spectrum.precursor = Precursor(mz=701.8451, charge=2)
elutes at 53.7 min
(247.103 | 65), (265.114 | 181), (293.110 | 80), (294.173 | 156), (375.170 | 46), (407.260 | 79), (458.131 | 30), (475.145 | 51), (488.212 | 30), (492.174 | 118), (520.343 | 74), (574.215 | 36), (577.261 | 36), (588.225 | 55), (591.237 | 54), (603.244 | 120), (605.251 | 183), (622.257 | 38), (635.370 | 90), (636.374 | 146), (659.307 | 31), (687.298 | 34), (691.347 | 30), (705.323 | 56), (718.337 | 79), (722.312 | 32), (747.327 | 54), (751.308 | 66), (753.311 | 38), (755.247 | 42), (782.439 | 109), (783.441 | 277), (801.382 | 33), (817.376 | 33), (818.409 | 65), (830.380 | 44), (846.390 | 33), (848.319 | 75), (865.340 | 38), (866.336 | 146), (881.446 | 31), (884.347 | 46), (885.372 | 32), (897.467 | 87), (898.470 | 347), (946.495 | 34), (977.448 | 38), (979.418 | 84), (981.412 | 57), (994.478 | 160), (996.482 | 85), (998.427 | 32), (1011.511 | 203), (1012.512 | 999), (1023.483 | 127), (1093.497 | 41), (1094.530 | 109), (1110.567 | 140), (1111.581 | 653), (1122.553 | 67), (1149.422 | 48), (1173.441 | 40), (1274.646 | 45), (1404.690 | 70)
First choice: EYVNDFDLLKF (near certain)
Formula: C67H95N13O20 | Calculated monoisotopic mass: 1401.6816 Da | Mass error: -4.3 ppm | From protein: Transcription factor MafB (MAFB, Q9Y5Q3) | Residues: 19-29 | Precursor neutral mass: 1401.676 Da
What each peak is: 294.17 -> y2, 407.26 -> y3, 520.34 -> y4, 635.37 -> y5, 782.44 -> y6, 897.47 -> y7, 1011.51 -> y8, 1110.57 -> y9, 293.11 -> b2, 994.48 -> y8-17, 488.21 -> b4-18, 603.24 -> b5-18, 865.34 -> b7-18, 265.11 -> a2, 492.17 -> int. NDFD

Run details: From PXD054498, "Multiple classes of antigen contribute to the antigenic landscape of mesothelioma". The sample was obtained from Homo sapiens. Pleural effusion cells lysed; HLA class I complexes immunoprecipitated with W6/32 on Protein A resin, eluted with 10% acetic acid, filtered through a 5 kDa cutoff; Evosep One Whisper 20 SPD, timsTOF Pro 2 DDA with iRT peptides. Sample conditions: material: pleural effusion cells; clinical group: epithelioid malignant pleural mesothelioma; extract: HLA class I peptides (W6/32 immunoprecipitation). The samples were not digested with a protease. Instrument = Bruker Daltonics timsTOF series.